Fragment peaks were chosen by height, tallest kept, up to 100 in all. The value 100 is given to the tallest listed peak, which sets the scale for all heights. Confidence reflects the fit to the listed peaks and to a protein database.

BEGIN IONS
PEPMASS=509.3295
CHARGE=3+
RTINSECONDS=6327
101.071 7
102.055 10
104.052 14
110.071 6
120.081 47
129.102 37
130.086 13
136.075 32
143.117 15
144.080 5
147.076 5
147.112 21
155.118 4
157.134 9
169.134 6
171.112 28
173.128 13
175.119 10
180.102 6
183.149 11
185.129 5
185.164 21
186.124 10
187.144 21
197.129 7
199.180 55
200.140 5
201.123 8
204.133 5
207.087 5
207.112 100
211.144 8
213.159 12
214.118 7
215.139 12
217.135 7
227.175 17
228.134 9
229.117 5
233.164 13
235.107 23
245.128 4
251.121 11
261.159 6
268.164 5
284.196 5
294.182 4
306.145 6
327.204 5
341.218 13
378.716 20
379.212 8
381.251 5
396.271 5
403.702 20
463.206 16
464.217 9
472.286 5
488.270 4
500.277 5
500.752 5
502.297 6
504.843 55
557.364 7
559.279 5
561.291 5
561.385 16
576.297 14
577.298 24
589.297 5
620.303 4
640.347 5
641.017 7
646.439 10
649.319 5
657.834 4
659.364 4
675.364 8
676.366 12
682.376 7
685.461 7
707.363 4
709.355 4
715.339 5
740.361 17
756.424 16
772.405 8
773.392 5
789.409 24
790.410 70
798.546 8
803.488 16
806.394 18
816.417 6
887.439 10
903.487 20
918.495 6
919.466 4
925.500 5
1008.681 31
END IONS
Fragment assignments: y1 +K = 147.112, y3^2+ +LL = 187.144, y5 +PS = 557.364, y6 +K = 685.461, y7 +L = 798.546, y9 +PI = 1008.681, y9^2+ = 504.843, y10^2+ +L = 561.385, y12^2+ +AV = 646.439, b2 +SF = 235.107, b3 +A = 306.145, y1-H2O = 129.102, y1-NH3 = 130.086, a2 = 207.112, int AVL = 284.196, int AVLP = 381.251, F immonium = 120.081
What it could be: {"SFAVLPILKPSLLK": "99%"}
PTMs: none; Molecular formula: C75H128N16O17; Theoretical neutral mass: 1524.9643 Da; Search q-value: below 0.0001; Protein: Transcriptional regulator (DWX27_10340, A0A415NA88); Location: 87-100; Precursor neutral mass: 1524.967 Da
Apparently also in the isolation window: IINVLGSDGK/2 at m/z 508.29, with y2 = 204.133, b2 = 227.175, b3 = 341.218, y6 = 576.297, y7 = 675.364, y8 = 789.409

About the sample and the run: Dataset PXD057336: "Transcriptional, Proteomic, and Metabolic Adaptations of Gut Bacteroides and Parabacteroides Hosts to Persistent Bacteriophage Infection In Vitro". Proteins were cut into peptides with trypsin. Mass spectrometer Orbitrap Exploris 480, fragmentation HCD.